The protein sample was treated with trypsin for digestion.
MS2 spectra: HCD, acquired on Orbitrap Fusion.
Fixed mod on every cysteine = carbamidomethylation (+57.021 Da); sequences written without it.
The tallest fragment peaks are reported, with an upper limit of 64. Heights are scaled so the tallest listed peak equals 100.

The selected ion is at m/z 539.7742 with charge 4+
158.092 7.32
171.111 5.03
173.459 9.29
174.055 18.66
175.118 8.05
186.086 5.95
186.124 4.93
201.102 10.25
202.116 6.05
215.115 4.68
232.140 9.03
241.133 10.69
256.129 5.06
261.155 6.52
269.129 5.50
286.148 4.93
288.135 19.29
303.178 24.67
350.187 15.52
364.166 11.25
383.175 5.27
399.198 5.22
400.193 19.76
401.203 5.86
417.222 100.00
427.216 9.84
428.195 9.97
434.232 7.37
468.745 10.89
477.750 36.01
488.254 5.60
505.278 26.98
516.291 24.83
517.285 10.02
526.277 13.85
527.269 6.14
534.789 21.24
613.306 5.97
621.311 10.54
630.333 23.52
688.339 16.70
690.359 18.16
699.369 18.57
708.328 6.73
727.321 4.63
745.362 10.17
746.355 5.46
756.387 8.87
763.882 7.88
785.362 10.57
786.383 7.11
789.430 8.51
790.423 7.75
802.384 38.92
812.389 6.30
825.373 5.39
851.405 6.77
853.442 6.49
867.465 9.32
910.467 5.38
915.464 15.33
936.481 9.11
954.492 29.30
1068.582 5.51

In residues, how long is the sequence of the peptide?
20 residues long.

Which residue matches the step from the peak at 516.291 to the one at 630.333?
The residue mass of asparagine (N) is 114.043, which matches the gap of 114.042.

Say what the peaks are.
175.118 (y1); 232.140 (y2); 303.178 (y3); 417.222 (y4); 516.291 (y5); 630.333 (y6); 745.362 (y7); 802.384 (y8); 915.464 (y9); 851.405 (y16^2); 699.369 (b6); 350.187 (b6^2); 867.465 (b8); 434.232 (b8^2); 954.492 (b9); 477.750 (b9^2); 526.277 (b10^2); 621.311 (b11^2); 763.882 (b14^2); 158.092 (y1-NH3); 215.115 (y2-NH3); 286.148 (y3-NH3); 400.193 (y4-NH3); 613.306 (y6-NH3); 785.362 (y8-NH3); 936.481 (b9-H2O); 468.745 (b9-H2O^2); 812.389 (b15-NH3^2); 171.111 (a2); 186.086 (internal NA); 256.129 (internal PAS); 288.135 (internal PW[Trp->Kynurenin]); 399.198 (internal NVNA); 488.254 (internal SPW[Trp->Kynurenin]L)

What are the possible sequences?
TPKKEDPASPW[Trp->Kynurenin]LGDNVNAGR (prob. 0.90)